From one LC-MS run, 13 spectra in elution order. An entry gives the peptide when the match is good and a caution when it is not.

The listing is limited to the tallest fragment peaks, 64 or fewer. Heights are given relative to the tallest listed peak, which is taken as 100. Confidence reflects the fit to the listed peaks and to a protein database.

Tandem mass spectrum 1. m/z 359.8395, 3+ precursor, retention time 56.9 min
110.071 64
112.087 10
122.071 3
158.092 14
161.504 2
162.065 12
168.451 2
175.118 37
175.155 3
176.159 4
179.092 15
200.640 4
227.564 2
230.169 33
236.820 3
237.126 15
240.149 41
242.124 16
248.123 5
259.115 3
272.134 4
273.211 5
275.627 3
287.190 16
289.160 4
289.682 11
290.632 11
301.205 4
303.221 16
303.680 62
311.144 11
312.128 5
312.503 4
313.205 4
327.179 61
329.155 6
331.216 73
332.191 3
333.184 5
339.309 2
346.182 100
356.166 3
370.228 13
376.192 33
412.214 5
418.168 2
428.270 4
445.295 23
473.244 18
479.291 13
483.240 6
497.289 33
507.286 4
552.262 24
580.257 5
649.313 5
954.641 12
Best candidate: [TMT6plex]-TPS[Phospho]HGNR (0.98)
Modifications: a TMT 6/10/11-plex tag on the N-terminus and phosphorylation on S3
Bond coverage: 6 of 6
Source protein: RNA helicase (CHLRE_03g158750v5, A0A2K3DW82)
Residues: 37-43
Taxon: Chlamydomonas reinhardtii
Precursor neutral mass: 1076.497 Da
Stretches of unproven order: none
Labelled peaks: 346.182 y3, 331.216 b1, 110.071 immonium H, 327.179 parent-H3PO4^3+, 175.118 y1, 497.289 b3-H3PO4, 230.169 whole tag, 552.262 y5-H3PO4, 242.124 y4^2+, 303.221 a1, 158.092 y1-NH3, 112.087 immonium R-NH3, 483.240 y4, 329.155 y3-NH3, 649.313 y6-H3PO4, 272.134 y2-NH3, 289.160 y2, 428.270 b2

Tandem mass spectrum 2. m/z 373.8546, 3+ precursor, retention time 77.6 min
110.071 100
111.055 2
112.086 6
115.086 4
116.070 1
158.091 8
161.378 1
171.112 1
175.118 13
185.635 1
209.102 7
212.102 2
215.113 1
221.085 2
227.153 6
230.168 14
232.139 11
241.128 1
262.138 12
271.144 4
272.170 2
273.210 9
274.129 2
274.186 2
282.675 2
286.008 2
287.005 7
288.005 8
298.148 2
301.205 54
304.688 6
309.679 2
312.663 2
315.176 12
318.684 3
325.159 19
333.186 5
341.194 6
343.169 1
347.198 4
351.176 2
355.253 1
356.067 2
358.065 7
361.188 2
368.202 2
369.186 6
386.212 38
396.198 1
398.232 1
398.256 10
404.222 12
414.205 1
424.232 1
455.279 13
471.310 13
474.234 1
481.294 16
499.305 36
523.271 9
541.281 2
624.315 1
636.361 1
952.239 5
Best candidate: [TMT6plex]-APT[Phospho]HATGR (0.55) / [TMT6plex]-APTHAT[Phospho]GR (0.45)
Source protein: EF-hand domain-containing protein (CHLRE_01g051050v5, A8HNF2)
Residues: 606-613
Taxon: Chlamydomonas reinhardtii
Precursor neutral mass: 1118.542 Da
Labelled peaks, assuming the first: 110.071 immonium H, 301.205 b1, 386.212 y4-H2O, 481.294 b3-H3PO4, 230.168 whole tag, 175.118 y1, 404.222 y4, 315.176 y3-H2O, 262.138 y5-H2O^2+, 232.139 y2, 398.256 b2, 523.271 y5-H2O, 273.210 a1, 158.091 y1-NH3, 209.102 internal-HA, 112.086 immonium R-NH3, 341.194 parent-H3PO4^3+, 333.186 y3, 271.144 y5^2+, 541.281 y5, 361.188 y7-H3PO4^2+, 309.679 b4-H3PO4^2+, 312.663 y6-H3PO4^2+, 624.315 y6-H3PO4, 215.113 y2-NH3, 424.232 b7-H3PO4^2+

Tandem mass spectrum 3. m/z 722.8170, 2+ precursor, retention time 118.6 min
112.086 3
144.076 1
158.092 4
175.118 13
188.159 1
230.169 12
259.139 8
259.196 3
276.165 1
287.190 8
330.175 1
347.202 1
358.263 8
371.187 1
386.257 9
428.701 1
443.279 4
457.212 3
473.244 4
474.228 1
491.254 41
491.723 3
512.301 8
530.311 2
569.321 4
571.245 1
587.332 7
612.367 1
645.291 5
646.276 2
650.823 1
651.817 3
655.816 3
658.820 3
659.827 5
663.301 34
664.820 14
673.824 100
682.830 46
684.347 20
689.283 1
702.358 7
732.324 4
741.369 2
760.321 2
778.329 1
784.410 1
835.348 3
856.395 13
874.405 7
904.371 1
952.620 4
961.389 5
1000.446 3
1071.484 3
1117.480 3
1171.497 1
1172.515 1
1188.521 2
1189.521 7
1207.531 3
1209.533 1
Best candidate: not identified
Precursor neutral mass: 1443.619 Da

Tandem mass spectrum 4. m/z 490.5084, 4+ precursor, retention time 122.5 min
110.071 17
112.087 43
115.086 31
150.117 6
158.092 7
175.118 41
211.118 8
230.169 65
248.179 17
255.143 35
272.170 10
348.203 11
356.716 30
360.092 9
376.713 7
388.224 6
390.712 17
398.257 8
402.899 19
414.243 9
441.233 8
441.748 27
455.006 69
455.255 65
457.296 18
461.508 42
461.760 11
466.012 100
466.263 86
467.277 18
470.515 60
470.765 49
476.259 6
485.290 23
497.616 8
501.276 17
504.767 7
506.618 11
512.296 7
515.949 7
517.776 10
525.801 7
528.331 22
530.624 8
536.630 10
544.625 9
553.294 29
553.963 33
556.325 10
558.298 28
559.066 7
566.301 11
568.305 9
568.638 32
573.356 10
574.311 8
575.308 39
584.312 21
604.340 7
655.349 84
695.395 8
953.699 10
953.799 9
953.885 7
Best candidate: unidentified
Precursor neutral mass: 1958.004 Da

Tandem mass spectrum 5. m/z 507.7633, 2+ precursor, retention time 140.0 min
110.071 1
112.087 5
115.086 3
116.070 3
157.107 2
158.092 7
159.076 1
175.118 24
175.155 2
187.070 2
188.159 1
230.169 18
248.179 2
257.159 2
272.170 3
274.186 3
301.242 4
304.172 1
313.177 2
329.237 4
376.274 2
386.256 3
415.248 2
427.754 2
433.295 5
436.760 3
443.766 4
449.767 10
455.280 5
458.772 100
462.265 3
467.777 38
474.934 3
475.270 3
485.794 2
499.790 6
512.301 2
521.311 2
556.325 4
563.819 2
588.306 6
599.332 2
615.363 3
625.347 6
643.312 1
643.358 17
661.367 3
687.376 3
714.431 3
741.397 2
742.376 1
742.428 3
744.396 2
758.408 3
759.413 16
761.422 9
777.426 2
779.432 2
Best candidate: [TMT6plex]-VGS[Phospho]TSVR (0.40)
Precursor neutral mass: 1013.512 Da
Labelled peaks: 458.772 parent-H3PO4^2+, 175.118 y1, 230.169 whole tag, 643.358 b5-H3PO4, 158.092 y1-NH3, 588.306 y6-H3PO4, 112.087 immonium R-NH3, 455.280 b3-H3PO4, 556.325 b4-H3PO4, 329.237 b1, 301.242 a1, 462.265 y4, 274.186 y2, 386.256 b2, 742.428 b6-H3PO4, 257.159 y2-NH3, 157.107 y1-H2O

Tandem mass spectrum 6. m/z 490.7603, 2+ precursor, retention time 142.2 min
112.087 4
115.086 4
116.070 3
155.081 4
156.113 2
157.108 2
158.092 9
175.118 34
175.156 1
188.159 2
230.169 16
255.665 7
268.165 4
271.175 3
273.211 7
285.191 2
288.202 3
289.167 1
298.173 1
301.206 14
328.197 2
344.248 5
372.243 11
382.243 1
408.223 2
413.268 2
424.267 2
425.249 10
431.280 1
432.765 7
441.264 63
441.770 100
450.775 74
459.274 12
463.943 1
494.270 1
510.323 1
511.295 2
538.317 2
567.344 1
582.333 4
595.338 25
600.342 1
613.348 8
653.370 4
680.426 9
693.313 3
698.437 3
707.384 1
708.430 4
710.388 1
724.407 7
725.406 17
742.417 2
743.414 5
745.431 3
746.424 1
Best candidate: [TMT6plex]-AAS[Phospho]PGLR (0.95)
Modifications: a TMT 6/10/11-plex tag on the N-terminus and phosphorylation on S3
Bond coverage: 4 of 6
Precursor neutral mass: 979.506 Da
Stretches of unproven order: S3-G5
Labelled peaks: 441.770 parent-H3PO4^2+, 441.264 b3-H3PO4, 175.118 y1, 595.338 b5-H3PO4, 230.169 whole tag, 301.206 b1, 372.243 b2, 425.249 y4-NH3, 158.092 y1-NH3, 273.211 a1, 344.248 a2, 112.087 immonium R-NH3, 155.081 internal-PG, 582.333 y6-H3PO4, 268.165 internal-PGL, 271.175 y2-NH3, 288.202 y2, 693.313 b5, 538.317 b4-H3PO4, 328.197 y3-NH3, 511.295 y5-H3PO4, 157.108 y1-H2O, 424.267 y4-H2O

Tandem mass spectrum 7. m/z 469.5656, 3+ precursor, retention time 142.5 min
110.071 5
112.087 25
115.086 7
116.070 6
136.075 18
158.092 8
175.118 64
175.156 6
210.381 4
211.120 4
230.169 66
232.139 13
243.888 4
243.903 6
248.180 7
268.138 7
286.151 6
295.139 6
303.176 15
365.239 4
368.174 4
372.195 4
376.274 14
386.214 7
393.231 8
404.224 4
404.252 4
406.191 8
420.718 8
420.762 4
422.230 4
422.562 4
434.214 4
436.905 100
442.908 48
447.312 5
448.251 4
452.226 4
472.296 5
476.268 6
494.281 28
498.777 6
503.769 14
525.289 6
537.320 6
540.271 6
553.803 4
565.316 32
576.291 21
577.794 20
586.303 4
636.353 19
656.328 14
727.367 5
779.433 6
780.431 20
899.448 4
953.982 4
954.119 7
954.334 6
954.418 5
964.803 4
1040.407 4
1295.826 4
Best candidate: [TMT6plex]-YTAAMRT[Phospho]QR (0.95)
Modifications: a TMT 6/10/11-plex tag on the N-terminus and phosphorylation on T7
Bond coverage: 6 of 8
Source protein: Calponin-homology (CH) domain-containing protein (CHLRE_17g704300v5, A0A2K3CP55)
Residues: 556-564
Taxon: Chlamydomonas reinhardtii
Precursor neutral mass: 1405.675 Da
Stretches of unproven order: M5-T7
Labelled peaks: 436.905 parent-H3PO4^3+, 230.169 whole tag, 175.118 y1, 565.316 b3, 494.281 b2, 112.087 immonium R-NH3, 636.353 b4, 136.075 immonium Y, 303.176 y2, 503.769 b7-H3PO4^2+, 158.092 y1-NH3, 393.231 b1, 386.214 y3-H3PO4, 286.151 y2-NH3, 476.268 b2-H2O, 537.320 a3, 365.239 a1

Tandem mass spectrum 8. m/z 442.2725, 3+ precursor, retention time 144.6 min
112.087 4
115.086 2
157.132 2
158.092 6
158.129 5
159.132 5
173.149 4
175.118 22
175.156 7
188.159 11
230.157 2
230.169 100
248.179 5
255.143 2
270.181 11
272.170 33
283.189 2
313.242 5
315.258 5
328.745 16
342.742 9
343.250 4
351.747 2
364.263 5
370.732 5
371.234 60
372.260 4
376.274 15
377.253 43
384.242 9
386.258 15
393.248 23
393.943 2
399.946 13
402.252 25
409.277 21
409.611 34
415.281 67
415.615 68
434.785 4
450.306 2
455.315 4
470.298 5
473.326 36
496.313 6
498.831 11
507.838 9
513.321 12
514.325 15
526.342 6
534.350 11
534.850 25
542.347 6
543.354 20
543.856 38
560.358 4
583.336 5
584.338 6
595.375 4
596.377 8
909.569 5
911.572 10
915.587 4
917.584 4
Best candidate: [TMT6plex]-LAGARAAAAAPR (0.65)
Precursor neutral mass: 1323.796 Da
Labelled peaks: 230.169 whole tag, 272.170 y2, 175.118 y1, 158.092 y1-NH3, 542.347 b4, 315.258 a1, 343.250 b1, 112.087 immonium R-NH3, 255.143 y2-NH3

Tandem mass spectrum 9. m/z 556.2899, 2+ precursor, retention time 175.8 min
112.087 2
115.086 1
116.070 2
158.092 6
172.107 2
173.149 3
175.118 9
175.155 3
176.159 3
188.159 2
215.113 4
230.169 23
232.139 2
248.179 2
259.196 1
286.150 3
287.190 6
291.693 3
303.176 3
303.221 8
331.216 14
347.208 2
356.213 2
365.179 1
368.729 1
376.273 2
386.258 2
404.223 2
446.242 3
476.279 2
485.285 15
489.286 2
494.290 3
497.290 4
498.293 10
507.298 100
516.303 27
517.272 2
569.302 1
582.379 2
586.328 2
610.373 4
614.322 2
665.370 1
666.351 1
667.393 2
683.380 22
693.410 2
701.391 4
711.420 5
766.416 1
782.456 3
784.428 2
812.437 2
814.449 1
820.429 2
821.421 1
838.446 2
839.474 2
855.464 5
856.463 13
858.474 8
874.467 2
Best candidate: [TMT6plex]-TPS[Phospho]LTAGR (0.75)
Precursor neutral mass: 1110.565 Da
Labelled peaks: 507.298 parent-H3PO4^2+, 230.169 whole tag, 683.380 y7-H3PO4, 331.216 b1, 175.118 y1, 303.221 a1, 158.092 y1-NH3, 711.420 b5-H3PO4, 215.113 y2-NH3, 610.373 b4-H3PO4, 497.290 b3-H3PO4, 286.150 y3-NH3, 782.456 b6-H3PO4, 303.176 y3, 404.223 y4, 112.087 immonium R-NH3, 839.474 b7-H3PO4, 232.139 y2, 586.328 y6-H3PO4

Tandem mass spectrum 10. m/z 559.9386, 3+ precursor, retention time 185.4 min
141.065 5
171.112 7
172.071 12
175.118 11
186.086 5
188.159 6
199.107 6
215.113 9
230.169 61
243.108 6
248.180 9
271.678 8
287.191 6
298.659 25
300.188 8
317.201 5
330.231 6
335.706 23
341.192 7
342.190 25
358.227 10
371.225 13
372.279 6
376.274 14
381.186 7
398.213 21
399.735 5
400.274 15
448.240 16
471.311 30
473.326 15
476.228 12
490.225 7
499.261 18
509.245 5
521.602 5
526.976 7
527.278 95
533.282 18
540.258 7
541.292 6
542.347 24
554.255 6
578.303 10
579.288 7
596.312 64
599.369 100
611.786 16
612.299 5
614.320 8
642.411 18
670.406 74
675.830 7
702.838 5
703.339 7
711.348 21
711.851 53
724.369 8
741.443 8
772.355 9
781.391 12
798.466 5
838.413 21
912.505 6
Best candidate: [TMT6plex]-AAVAGAPSS[Phospho]GS[Phospho]GK[TMT6plex] (0.25) / [TMT6plex]-AAVAGAPS[Phospho]S[Phospho]GSGK[TMT6plex] (0.20) / [TMT6plex]-AAVAGAPS[Phospho]SGS[Phospho]GK[TMT6plex] (0.10)
Precursor neutral mass: 1676.794 Da
Labelled peaks, assuming the first: 599.369 b5, 527.278 parent-H3PO4^3+, 670.406 b6, 230.169 whole tag, 471.311 b3, 542.347 b4, 642.411 a6, 376.274 y1

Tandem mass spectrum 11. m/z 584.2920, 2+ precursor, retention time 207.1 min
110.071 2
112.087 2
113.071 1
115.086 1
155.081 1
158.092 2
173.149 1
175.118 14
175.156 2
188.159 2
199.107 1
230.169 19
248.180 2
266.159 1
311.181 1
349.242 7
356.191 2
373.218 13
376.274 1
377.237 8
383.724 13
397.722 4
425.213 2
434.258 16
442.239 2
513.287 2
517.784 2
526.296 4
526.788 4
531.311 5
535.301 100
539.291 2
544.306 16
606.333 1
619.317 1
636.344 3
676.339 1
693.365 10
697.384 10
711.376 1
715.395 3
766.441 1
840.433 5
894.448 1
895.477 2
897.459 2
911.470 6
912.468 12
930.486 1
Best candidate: [TMT6plex]-FGPPS[Phospho]PTR (0.90)
Modifications: a TMT 6/10/11-plex tag on the N-terminus and phosphorylation on S5
Bond coverage: 5 of 7
Source protein: Uncharacterized protein (CHLRE_12g538050v5, A0A2K3D5A7)
Residues: 301-308
Taxon: Chlamydomonas reinhardtii
Precursor neutral mass: 1166.569 Da
Stretches of unproven order: P4-S5, P6-T7
Labelled peaks: 535.301 parent-H3PO4^2+, 230.169 whole tag, 434.258 b2, 175.118 y1, 373.218 y3, 693.365 y7-H3PO4, 697.384 b5-H3PO4, 377.237 b1, 349.242 a1, 531.311 b3, 636.344 y6-H3PO4, 112.087 immonium R-NH3, 158.092 y1-NH3, 356.191 y3-NH3, 895.477 b7-H3PO4, 539.291 y5-H3PO4, 442.239 y4-H3PO4, 155.081 internal-GP, 199.107 internal-PT

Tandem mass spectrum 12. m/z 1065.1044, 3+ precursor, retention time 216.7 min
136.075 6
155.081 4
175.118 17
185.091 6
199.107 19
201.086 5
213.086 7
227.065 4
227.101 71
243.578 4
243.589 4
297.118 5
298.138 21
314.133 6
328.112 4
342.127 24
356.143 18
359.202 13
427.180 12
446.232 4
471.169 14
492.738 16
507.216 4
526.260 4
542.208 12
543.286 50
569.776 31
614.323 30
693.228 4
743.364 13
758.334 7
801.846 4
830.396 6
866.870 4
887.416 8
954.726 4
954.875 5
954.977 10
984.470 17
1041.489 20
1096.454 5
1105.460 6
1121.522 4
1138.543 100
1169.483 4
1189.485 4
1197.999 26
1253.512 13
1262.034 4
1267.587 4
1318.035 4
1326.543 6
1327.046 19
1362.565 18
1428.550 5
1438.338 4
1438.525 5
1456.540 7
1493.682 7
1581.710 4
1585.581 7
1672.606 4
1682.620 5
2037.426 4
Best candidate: unknown
Precursor neutral mass: 3192.291 Da

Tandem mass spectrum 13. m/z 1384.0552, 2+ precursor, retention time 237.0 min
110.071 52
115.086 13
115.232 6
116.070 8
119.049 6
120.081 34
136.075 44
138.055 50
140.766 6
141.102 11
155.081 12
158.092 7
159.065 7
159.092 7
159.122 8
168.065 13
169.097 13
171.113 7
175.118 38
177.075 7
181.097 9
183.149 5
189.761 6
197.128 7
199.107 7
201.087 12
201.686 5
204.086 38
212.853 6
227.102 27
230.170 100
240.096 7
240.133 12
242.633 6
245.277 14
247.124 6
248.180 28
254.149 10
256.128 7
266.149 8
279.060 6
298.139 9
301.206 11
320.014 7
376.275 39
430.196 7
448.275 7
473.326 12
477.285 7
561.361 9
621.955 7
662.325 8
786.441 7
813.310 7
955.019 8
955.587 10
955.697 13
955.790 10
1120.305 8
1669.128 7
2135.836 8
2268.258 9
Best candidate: unidentified
Precursor neutral mass: 2766.096 Da

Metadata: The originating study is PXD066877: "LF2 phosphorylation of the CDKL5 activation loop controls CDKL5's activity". Material from Chlamydomonas reinhardtii was analysed. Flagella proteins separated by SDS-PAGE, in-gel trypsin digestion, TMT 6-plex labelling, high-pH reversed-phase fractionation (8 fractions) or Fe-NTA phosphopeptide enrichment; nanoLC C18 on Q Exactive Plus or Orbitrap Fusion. Recorded for this sample: method: TMT 6-plex, Q Exactive Plus. Digestion: trypsin. Ion dissociation was performed by HCD.